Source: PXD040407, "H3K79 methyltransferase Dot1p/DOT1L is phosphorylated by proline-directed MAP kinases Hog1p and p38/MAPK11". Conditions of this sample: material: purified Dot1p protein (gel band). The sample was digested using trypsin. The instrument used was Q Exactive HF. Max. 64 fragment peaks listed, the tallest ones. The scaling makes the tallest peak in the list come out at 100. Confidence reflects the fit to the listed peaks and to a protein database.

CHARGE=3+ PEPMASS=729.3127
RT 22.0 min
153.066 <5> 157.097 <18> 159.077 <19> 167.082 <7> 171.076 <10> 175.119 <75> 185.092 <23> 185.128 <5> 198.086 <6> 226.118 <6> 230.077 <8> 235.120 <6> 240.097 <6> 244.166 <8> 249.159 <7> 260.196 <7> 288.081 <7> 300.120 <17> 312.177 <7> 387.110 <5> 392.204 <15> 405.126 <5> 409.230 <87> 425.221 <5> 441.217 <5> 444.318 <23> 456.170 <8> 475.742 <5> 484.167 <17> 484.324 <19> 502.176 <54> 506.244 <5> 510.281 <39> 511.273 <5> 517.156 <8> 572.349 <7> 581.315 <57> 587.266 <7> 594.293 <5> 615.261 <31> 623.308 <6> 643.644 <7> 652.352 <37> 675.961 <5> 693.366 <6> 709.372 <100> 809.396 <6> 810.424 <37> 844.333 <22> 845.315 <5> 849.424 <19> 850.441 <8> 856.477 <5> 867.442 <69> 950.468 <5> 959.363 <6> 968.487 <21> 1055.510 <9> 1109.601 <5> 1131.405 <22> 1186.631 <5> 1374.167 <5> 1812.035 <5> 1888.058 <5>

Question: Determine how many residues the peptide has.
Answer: Peptide length = 22 residues.

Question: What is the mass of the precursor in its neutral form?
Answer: In daltons, 2184.916, from (m/z − 1.00728) × 3.

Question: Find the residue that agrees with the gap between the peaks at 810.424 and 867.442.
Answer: The difference is 57.018, which corresponds to glycine (G), residue mass 57.021.

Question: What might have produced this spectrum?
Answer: PSDSDLNDDGDSTGTGAATPHR (0.99)

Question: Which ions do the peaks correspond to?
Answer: 157.097 a2, 159.077 TG internal, 167.082 b2-H2O, 175.119 y1, 185.092 b2, 230.077 ND internal, 235.120 PH internal, 288.081 DDG internal, 300.120 b3, 312.177 y2, 392.204 y3-NH3, 405.126 SDSD internal, 409.230 y3, 425.221 y9-H2O++, 475.742 y10-H2O++, 484.167 b5-H2O, 502.176 b5, 510.281 y4, 581.315 y5, 587.266 a6, 615.261 b6, 652.352 y6, 709.372 y7, 810.424 y8, 844.333 b8, 849.424 y9-H2O, 867.442 y9, 959.363 b9, 968.487 y10, 1131.405 b11